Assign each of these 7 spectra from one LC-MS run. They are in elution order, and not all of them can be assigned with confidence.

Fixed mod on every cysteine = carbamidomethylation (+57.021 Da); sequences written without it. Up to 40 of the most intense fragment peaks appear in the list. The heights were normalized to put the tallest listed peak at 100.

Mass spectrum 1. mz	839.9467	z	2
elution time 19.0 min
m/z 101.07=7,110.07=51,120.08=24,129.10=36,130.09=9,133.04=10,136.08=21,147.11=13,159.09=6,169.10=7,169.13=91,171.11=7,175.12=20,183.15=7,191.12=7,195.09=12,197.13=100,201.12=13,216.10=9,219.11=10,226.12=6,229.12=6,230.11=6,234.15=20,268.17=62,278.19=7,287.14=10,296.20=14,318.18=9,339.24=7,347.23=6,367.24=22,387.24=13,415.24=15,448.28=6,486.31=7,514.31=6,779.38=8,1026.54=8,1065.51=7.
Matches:
- VPVAFVTNACGNTLSK with an M+1 precursor (secure, 99%)
Modifications: only the fixed ones
Formula: C73H120N20O23S
Calculated monoisotopic mass: 1676.8556 Da
Neutral mass: 1677.879 Da (M+1 peak)
Matched peaks: 120.08 -> Imm-F, 129.10 -> y1-H2O+, 130.09 -> y1-NH3+, 133.04 -> Imm-C(cam), 147.11 -> y1+, 169.13 -> a2+, 171.11 -> int. VA, 191.12 -> int. AF-CO, 197.13 -> b2+, 201.12 -> int. VT, 216.10 -> int. TN, 219.11 -> int. AF, 234.15 -> y2+, 268.17 -> int. PVA, 278.19 -> b3-H2O+, 287.14 -> int. TNA, 296.20 -> b3+, 318.18 -> int. VAF, 339.24 -> a4+, 347.23 -> y3+, 367.24 -> b4+, 415.24 -> int. PVAF, 448.28 -> y4+, 486.31 -> a5+, 514.31 -> b5+, 779.38 -> y7+, 1065.51 -> y10+

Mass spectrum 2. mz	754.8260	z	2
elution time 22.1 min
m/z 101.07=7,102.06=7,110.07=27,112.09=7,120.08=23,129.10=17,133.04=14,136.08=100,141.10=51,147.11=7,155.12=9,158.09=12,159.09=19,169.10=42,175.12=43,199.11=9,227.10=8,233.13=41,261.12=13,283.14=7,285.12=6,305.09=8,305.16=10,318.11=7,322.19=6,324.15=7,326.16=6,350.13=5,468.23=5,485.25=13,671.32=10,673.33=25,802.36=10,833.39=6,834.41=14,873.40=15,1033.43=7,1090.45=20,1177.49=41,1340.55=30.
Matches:
- APYSGCAMGEYFR (secure, 99%)
Modifications: only the fixed ones
Formula: C66H93N17O20S2
Calculated monoisotopic mass: 1507.6224 Da
Neutral mass: 1507.637 Da
Matched peaks: 102.06 -> Imm-E, 112.09 -> Imm-R-NH3, 120.08 -> Imm-F, 133.04 -> Imm-C(cam), 136.08 -> Imm-Y, 141.10 -> a2+, 158.09 -> y1-NH3+, 169.10 -> b2+, 175.12 -> y1+, 233.13 -> int. PY-CO, 261.12 -> int. PY, 305.09 -> int. SGC, 305.16 -> y2-NH3+, 318.11 -> int. MGE, 322.19 -> y2+, 350.13 -> int. GEY, 468.23 -> y3-NH3+, 485.25 -> y3+, 671.32 -> y5+, 802.36 -> y6+, 873.40 -> y7+, 1033.43 -> y8+, 1090.45 -> y9+, 1177.49 -> y10+, 1340.55 -> y11+

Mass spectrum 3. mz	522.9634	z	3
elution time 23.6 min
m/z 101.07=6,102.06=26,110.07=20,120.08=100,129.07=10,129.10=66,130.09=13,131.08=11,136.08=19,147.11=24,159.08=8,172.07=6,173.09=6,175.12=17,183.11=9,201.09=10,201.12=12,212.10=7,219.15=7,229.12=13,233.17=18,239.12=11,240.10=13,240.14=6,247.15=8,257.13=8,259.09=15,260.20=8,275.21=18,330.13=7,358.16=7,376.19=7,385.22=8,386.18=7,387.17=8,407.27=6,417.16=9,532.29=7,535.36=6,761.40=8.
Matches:
- KQQFLSAEEVFIK (probable, 90%)
Modifications: none
Formula: C73H115N17O21
Calculated monoisotopic mass: 1565.8453 Da
Neutral mass: 1565.868 Da
Matched peaks: 101.07 -> Imm-Q, 102.06 -> Imm-E, 120.08 -> Imm-F, 129.10 -> y1-H2O+, 130.09 -> y1-NH3+, 147.11 -> y1+, 240.14 -> b2-NH3+, 260.20 -> y2+, 330.13 -> int. AEE, 358.16 -> int. EEV, 376.19 -> int. EVF, 385.22 -> b3+, 407.27 -> y3+, 417.16 -> int. SAEE, 532.29 -> b4+

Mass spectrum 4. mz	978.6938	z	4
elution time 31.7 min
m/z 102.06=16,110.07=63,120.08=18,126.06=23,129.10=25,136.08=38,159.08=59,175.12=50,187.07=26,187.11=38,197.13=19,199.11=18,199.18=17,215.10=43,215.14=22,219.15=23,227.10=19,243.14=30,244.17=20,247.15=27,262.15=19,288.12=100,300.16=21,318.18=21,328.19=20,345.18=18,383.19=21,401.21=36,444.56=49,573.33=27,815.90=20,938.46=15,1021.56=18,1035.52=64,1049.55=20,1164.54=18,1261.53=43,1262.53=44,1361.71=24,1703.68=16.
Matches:
- TGELLVDVASDQTSCHNPFHGGYYPCGYTYEESR with an M+2 precursor (uncertain, 50%)
- TGELLVDVASDQTSCHN(+0.98)PFHGGYYPCGYTYEESR with an M+1 precursor (outside chance, 5%)
Neutral mass: 3910.746 Da (M+2 peak)
Matched peaks (best match): 102.06 -> Imm-E, 110.07 -> Imm-H, 120.08 -> Imm-F, 136.08 -> Imm-Y, 159.08 -> b2+, 175.12 -> y1+, 262.15 -> y2+, 288.12 -> b3+, 300.16 -> int. GEL, 328.19 -> int. LVD, 383.19 -> b4-H2O+, 401.21 -> b4+, 1261.53 -> y10+, 1262.53 -> y10+ isotope

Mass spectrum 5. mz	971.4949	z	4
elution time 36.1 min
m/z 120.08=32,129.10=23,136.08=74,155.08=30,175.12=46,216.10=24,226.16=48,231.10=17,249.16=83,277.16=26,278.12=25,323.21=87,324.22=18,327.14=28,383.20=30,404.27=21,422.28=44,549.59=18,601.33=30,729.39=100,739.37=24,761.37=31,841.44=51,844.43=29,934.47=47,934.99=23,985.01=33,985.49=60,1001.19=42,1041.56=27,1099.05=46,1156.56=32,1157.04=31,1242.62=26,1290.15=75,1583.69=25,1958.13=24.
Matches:
- IYNTEFNPPKVPGLDDITGEPLVQREDDQPETVR with an M+1 precursor (uncertain, 60%)
- IYN(+0.98)TEFNPPKVPGLDDITGEPLVQREDDQPETVR (outside chance, 15%)
- IYNTEFN(+0.98)PPKVPGLDDITGEPLVQREDDQPETVR (outside chance, 15%)
Neutral mass: 3881.950 Da (M+1 peak)
Matched peaks (best match): 120.08 -> Imm-F, 136.08 -> Imm-Y, 155.08 -> int. PG, 175.12 -> y1+, 216.10 -> int. NT, 226.16 -> int. PK, 231.10 -> int. TE, 249.16 -> a2+, 277.16 -> b2+, 278.12 -> int. YN, 383.20 -> int. PGLD, 422.28 -> int. PPKV, 601.33 -> y5+, 729.39 -> y6+, 841.44 -> y14++, 844.43 -> y7+, 934.47 -> y16++, 985.01 -> y17++, 1041.56 -> y18++, 1099.05 -> y19++, 1156.56 -> y20++, 1290.15 -> y23++

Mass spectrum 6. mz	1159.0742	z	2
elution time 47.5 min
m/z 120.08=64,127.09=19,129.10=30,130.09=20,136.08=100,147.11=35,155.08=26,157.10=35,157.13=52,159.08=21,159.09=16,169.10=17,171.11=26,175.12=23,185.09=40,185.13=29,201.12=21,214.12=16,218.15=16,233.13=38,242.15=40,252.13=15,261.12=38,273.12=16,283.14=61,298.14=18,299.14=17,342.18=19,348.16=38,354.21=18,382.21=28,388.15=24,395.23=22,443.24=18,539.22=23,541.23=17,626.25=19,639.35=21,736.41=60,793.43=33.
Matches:
- AITGNDEGLVNYFEGPPFTFK with an M+1 precursor (uncertain, 55%)
- AITGN(+0.98)DEGLVNYFEGPPFTFK (outside chance, 10%)
- AITGNDEGLVN(+0.98)YFEGPPFTFK (outside chance, 10%)
Neutral mass: 2316.134 Da (M+1 peak)
Matched peaks (best match): 120.08 -> Imm-F, 129.10 -> y1-H2O+, 130.09 -> y1-NH3+, 136.08 -> Imm-Y, 147.11 -> y1+, 157.13 -> a2+, 185.13 -> b2+, 252.13 -> int. GPP, 273.12 -> int. TGN, 342.18 -> int. PPF, 388.15 -> int. TGND, 395.23 -> y3+, 639.35 -> y5+, 736.41 -> y6+, 793.43 -> y7+

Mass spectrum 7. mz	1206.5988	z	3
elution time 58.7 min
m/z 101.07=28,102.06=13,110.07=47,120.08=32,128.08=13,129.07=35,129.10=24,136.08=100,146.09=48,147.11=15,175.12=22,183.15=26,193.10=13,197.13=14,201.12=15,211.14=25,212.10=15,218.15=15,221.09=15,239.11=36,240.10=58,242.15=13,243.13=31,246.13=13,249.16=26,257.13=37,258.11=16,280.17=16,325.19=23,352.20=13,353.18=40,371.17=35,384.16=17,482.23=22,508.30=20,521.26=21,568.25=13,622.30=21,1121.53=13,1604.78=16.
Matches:
- QQLESTIQSMLSHGPFEVPLCIGAEELTSSEAK with an M+1 precursor (uncertain, 55%)
- QQLESTIQ(+0.98)SMLSHGPFEVPLCIGAEELTSSEAK (outside chance, 5%)
Neutral mass: 3616.775 Da (M+1 peak)
Matched peaks (best match): 101.07 -> a1+, 102.06 -> Imm-E, 110.07 -> Imm-H, 120.08 -> Imm-F, 129.07 -> int. GA, 129.10 -> y1-H2O+, 147.11 -> y1+, 183.15 -> int. PL-CO, 197.13 -> int. VP, 201.12 -> y2-NH3+, 211.14 -> int. PL, 218.15 -> y2+, 239.11 -> b2-H2O+, 240.10 -> b2-NH3+, 242.15 -> int. QL, 243.13 -> int. LE, 257.13 -> b2+, 258.11 -> int. GAE, 352.20 -> b3-H2O+, 353.18 -> b3-NH3+, 371.17 -> int. PLC, 482.23 -> b4-NH3+, 521.26 -> y5+, 622.30 -> y6+, 1121.53 -> y11+, 1604.78 -> y15+

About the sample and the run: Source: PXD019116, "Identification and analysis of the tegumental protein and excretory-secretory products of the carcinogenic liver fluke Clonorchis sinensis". The study covers Rattus norvegicus and Clonorchis sinensis. Proteome characterisation of adult Clonorchis sinensis liver flukes, a carcinogenic parasite, to find excretory-secretory products, tegument proteins and outer surface proteins. Three fractions were each analysed once: 6-h culture supernatant, sequentially extracted tegument, and surface-biotinylated proteins purified by streptavidin. Recorded for this sample: time: adult stage. Proteins were subjected to digestion with trypsin. Recorded on LTQ Orbitrap Elite.